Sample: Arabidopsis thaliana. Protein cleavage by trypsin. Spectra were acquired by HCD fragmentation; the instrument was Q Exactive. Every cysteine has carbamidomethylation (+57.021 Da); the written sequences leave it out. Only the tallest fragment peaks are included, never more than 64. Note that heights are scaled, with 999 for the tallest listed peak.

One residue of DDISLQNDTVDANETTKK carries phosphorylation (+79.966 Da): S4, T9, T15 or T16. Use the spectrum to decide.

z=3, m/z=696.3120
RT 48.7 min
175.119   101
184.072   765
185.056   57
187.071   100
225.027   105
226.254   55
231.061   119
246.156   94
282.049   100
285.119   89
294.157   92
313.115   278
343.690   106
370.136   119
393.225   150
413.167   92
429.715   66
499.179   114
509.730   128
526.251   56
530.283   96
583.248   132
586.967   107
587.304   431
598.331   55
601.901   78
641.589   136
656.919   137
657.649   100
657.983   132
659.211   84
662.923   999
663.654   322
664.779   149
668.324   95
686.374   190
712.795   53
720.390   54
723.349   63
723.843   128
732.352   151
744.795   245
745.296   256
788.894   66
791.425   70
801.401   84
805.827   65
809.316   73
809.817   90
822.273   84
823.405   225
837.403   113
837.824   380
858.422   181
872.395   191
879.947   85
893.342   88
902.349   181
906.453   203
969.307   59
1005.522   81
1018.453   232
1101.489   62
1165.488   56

It sits on S4: DDIS[Phospho]LQNDTVDANETTKK. Ion evidence (y12 2+ at 668.324, y13 2+ at 732.352 and y14 2+ at 788.894) fits S4, not T9. With the modification on S4 there is a fit to y12 2+ at 668.324, y13 2+ at 732.352 and y8 at 906.453; with it on T15 there is not. The site that agrees with y12 2+ at 668.324, y13 2+ at 732.352 and y8 at 906.453 is S4 and not T16.

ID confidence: 0.99
What each peak is:
720.390	y6
791.425	y7
906.453	y8
1005.522	y9
668.324	y12 2+
732.352	y13 2+
788.894	y14 2+
872.395	y15 2+
231.061	b2
723.349	y13-H2O 2+
723.843	y13-NH3 2+
823.405	y15-H3PO4 2+
879.947	y16-H3PO4 2+
413.167	b4-H3PO4
526.251	b5-H3PO4
663.654	precursor-H3PO4 3+